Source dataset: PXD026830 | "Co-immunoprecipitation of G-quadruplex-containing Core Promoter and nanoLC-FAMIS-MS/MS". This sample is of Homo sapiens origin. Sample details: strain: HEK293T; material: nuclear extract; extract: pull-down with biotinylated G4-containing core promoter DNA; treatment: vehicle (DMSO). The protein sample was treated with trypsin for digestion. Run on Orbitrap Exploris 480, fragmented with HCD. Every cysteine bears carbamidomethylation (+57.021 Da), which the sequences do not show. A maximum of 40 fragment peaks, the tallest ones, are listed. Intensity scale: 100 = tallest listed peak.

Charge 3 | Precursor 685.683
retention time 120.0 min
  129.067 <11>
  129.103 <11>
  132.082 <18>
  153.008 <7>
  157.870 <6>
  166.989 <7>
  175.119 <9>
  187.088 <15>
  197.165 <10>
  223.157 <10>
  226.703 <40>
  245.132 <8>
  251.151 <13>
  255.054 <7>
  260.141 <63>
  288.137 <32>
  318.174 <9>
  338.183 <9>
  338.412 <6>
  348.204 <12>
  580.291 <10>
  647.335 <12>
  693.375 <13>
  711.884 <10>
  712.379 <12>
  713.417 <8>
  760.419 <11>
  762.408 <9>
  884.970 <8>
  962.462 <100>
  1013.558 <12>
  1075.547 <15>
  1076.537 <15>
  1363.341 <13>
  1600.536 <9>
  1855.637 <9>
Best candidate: TWLMTPLHIPETPAEYR
Match confidence: probable
Could also be: n/a
PTMs: none
Molecular formula: C95H143N23O26S
Monoisotopic mass: 2054.0295 Da
Matched intensity: 53%
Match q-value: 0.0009
Protein: Putative nuclease HARBI1 (HARBI1, Q96MB7)
Taxon: Homo sapiens
Residues the ladder does not order: T1-W2, L3-M4, P6-H8, P10-E15
Annotation: 175.12 [y1] | 338.18 [y2] | 962.46 [y8] | 1075.55 [y9] | 711.88 [y12^2] | 762.41 [y13^2] | 288.14 [b2] | 260.14 [a2] | 223.16 [int(LH-CO)] | 245.13 [int(LM)] | 251.15 [int(LH)] | 348.20 [int(PLH)] | 712.38 [y12^2 isotope]